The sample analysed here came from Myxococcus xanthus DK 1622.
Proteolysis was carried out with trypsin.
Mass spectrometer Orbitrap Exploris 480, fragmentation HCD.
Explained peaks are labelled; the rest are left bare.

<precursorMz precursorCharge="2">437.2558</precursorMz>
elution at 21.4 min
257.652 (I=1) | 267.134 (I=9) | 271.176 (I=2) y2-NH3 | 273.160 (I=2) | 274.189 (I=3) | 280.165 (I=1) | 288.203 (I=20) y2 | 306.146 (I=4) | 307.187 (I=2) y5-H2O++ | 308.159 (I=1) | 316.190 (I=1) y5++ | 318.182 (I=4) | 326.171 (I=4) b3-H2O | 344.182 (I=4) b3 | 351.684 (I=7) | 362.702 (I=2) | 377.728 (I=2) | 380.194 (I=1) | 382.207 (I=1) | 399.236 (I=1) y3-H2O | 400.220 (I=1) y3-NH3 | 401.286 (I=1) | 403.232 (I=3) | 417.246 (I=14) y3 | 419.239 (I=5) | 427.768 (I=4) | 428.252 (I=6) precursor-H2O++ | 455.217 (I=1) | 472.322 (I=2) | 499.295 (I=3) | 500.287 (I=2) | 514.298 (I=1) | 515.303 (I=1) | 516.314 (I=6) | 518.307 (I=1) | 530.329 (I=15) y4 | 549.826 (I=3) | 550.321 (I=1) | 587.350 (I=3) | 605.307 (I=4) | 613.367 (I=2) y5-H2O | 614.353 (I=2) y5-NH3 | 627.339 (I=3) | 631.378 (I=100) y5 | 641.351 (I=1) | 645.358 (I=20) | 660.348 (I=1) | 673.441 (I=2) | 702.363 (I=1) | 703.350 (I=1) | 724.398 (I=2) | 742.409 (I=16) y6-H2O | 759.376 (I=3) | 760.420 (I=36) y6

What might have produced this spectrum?
1. LETLELR - 0.99